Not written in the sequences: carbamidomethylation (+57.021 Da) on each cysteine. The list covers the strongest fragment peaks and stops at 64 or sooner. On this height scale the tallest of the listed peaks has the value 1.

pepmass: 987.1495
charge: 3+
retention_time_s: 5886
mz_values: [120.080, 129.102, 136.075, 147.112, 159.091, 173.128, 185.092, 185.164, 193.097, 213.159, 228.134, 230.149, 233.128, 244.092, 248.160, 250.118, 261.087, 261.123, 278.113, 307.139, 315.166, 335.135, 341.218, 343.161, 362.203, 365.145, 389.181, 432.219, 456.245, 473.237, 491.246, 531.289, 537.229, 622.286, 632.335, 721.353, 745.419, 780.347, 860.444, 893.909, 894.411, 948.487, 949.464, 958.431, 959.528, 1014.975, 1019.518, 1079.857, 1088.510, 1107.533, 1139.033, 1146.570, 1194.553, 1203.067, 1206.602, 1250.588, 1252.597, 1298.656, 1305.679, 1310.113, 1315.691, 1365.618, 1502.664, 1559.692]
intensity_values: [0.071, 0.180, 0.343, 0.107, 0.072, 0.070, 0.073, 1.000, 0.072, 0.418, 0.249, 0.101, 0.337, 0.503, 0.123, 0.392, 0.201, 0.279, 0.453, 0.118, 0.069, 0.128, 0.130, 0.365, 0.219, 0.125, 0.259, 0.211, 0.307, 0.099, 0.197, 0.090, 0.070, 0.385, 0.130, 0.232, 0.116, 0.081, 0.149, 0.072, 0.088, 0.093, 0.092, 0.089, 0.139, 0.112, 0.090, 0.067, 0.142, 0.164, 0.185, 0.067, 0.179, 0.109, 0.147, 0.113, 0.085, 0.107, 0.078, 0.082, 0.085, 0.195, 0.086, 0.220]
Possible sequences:
#1 LVQDVQTFIENLGHDCAANIVMENTK, 0.99
Calculated mass: 2958.4215 Da | Precursor mass error: +1.7 ppm | Taxon: Homo sapiens
Identified fragments: {"F immonium": 120.080, "y1-H2O": 129.102, "y1": 147.112, "a2": 185.164, "b2": 213.159, "internal VQ": 228.134, "y2-H2O": 230.149, "internal QD": 244.092, "y2": 248.160, "b3": 341.218, "internal VQD": 343.161, "y3": 362.203, "b4": 456.245, "y4-H2O": 473.237, "y4": 491.246, "y5": 622.286, "y6": 721.353, "y14++": 780.347, "y16++": 893.909, "y16++ isotope": 894.411, "y8": 948.487, "y17++": 958.431, "y18++": 1014.975, "y9": 1019.518, "y19++": 1088.510, "y20++": 1139.033, "y21-NH3++": 1194.553, "y21++": 1203.067, "y11": 1250.588, "y22++": 1252.597, "y23++": 1310.113, "y12": 1365.618, "y13": 1502.664, "y14": 1559.692}

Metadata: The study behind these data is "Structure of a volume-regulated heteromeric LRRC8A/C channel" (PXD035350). Species listed for the study: Homo sapiens and Mus musculus. Protease for the digest: trypsin. Acquisition instrument: Orbitrap Exploris 480.